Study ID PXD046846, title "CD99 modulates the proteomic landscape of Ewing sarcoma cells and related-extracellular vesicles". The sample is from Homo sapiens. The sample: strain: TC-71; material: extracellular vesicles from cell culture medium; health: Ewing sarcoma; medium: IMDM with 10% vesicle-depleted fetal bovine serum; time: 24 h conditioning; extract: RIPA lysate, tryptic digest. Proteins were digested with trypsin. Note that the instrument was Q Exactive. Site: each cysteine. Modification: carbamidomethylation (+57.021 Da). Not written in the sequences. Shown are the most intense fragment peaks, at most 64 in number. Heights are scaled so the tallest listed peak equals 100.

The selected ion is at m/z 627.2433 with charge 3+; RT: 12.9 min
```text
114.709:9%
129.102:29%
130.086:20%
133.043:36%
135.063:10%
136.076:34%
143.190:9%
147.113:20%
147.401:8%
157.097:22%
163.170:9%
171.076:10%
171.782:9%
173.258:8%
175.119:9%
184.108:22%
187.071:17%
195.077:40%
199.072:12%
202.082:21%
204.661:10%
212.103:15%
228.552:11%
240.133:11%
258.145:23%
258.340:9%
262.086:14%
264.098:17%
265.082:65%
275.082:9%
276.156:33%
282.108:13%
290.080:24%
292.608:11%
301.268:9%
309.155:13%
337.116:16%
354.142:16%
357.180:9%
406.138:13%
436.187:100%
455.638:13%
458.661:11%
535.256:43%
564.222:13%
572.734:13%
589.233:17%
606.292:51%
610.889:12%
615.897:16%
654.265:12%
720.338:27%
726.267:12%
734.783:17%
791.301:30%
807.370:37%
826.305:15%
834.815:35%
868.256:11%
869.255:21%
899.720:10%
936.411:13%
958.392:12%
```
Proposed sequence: NPSNCYGEESNAVCEK with a sodium ion in place of a proton (+21.982 Da) (unlocalised)
Est. probability: 90%
From protein: Alpha-2-macroglobulin (A2M, Q7SIH1); Protein positions: 274-289; Organism: Bos taurus
Fragment assignments:
436.19,y3
606.29,y5
535.26,y4
195.08,b2-NH3
807.37,y7
133.04,C(cam) immonium
834.82,y14++
136.08,Y immonium
276.16,y2
791.30,y13++
129.10,y1-H2O
720.34,y6
290.08,internal CE
258.15,y2-H2O
184.11,a2
202.08,internal SN
147.11,y1
130.09,y1-NH3
589.23,y15+++
826.31,y14-NH3++
212.10,b2
262.09,internal CE-CO
564.22,y10-NH3++
282.11,b3-NH3
572.73,y10++
936.41,y8
654.27,y11++
275.08,internal NC